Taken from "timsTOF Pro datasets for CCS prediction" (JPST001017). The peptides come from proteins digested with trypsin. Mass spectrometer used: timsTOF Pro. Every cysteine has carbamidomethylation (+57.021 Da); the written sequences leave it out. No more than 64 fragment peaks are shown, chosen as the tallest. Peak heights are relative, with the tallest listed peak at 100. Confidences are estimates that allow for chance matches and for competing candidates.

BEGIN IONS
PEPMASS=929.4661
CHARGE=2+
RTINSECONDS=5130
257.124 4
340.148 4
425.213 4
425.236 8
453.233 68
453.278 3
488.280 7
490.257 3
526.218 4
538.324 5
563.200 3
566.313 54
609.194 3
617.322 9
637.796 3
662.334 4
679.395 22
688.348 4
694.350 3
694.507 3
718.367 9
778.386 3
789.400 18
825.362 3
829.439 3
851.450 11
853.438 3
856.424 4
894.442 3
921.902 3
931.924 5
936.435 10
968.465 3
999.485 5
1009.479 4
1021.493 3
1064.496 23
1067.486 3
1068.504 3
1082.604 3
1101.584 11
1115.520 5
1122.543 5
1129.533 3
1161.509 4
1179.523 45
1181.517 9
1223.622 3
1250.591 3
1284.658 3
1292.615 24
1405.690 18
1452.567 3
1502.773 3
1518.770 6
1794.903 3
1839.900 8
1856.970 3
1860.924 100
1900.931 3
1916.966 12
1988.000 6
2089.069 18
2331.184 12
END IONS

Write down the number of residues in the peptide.
17 residues in total.

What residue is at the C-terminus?
It is arginine (R).

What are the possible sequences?
[-17.0265]-QDILLLDGAM[+15.9949]ATELEAR
Reliability: 0.99

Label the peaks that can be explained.
488.280 = y4, 617.322 = y5, 718.367 = y6, 789.400 = y7, 936.435 = y8, 1064.496 = y10, 1179.523 = y11, 1292.615 = y12, 1405.690 = y13, 1518.770 = y14, 340.148 = b3, 453.233 = b4, 566.313 = b5, 679.395 = b6, 851.450 = b8, 1115.520 = y11-64, 1161.509 = y11-18, 637.796 = y12-18^2+, 694.350 = y13-18^2+, 1122.543 = b11-18, 425.236 = a4, 538.324 = a5

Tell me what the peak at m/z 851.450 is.
The signal at m/z 851.450 is annotated b8: the first 8 residues (QDILLLDG), charge 1+.